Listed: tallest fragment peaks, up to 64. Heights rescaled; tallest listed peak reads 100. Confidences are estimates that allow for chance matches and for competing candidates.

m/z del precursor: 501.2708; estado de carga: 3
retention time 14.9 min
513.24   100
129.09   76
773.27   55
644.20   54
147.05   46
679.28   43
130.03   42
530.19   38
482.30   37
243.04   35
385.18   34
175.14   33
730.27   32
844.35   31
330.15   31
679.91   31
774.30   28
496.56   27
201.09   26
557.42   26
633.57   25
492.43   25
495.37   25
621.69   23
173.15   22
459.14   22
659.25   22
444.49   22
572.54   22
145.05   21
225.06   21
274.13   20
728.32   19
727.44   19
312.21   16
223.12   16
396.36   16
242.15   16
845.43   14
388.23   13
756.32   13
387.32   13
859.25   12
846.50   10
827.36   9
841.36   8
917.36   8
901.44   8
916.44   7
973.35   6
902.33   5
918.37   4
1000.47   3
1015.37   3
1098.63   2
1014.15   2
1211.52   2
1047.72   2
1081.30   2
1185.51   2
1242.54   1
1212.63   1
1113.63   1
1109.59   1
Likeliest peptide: GSDELRDKVNGALK
Confidence: confident
Next best: n/a
Calculated monoisotopic mass: 1500.7896 Da | Mass error: +0.6 ppm | Intensity explained: 39% | Cleavages seen: 8 of 13 | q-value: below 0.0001 | Stretches of unproven order: D3-E4, L5-R6, V9-N10, G11-L13
Fragment assignments: 129.09 (y1-H2O), 773.27 (b7), 147.05 (y1), 679.28 (y12^2+), 482.30 (y13^3+), 844.35 (y8), 330.15 (b6^2+), 774.30 (b7 iso1), 557.42 (y10^2+), 495.37 (precursor-H2O^3+), 621.69 (b12^2+ or y11^2+), 145.05 (b2), 242.15 (y2-H2O or b3-H2O), 845.43 (y8 iso1), 388.23 (y4), 387.32 (b7^2+), 827.36 (y8-NH3), 901.44 (b8), 902.33 (b8 iso1), 1113.63 (y10)

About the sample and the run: Protein cleavage by trypsin. How were the spectra acquired? On Orbitrap Fusion, using HCD. Fragment tolerance: 0.5 m/z.